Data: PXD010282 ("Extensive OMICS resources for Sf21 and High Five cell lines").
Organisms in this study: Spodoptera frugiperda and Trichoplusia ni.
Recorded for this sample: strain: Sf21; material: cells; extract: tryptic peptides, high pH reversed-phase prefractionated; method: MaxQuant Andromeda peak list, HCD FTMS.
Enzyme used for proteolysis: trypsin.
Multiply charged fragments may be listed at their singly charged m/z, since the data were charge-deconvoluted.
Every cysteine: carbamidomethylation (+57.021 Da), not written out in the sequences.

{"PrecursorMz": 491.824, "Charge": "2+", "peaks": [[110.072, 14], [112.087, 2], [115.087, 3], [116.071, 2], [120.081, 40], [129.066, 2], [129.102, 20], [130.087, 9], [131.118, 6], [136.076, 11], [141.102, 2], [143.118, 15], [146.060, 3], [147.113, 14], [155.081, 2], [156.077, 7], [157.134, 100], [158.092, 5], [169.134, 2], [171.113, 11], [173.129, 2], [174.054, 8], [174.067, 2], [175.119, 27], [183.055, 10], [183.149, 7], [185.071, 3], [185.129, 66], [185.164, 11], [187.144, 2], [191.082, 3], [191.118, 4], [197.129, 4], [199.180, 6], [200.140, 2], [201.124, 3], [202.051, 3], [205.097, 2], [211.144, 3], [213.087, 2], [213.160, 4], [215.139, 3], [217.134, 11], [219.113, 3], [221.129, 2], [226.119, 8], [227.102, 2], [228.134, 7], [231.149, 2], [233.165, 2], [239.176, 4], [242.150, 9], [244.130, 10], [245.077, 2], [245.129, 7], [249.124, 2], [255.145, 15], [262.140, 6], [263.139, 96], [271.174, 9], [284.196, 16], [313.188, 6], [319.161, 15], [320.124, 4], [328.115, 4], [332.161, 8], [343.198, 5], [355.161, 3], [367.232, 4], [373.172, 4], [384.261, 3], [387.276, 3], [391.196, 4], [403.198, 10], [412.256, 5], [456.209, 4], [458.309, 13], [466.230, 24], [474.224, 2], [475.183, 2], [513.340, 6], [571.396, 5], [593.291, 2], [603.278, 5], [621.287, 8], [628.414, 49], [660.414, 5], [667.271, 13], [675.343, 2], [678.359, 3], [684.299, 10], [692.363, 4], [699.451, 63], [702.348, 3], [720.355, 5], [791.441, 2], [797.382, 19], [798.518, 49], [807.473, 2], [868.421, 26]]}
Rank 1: AIVAGLAVLR
Reliability: very high, 99%
Matched intensity: 41%
Bonds covered: 7 of 9
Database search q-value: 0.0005
Order not shown by the fragments: A1-I2, V8-L9
Peak annotations: 112.087 imm(R-NH3), 157.134 a2, 158.092 y1-NH3, 175.119 y1, 185.129 b2, 228.134 int VAG, 242.150 int AGL, 271.174 y2-NH3, 284.196 b3, 313.188 int AGLA, 384.261 a5, 387.276 y3, 412.256 b5, 458.309 y4, 571.396 y5, 628.414 y6, 699.451 y7, 798.518 y8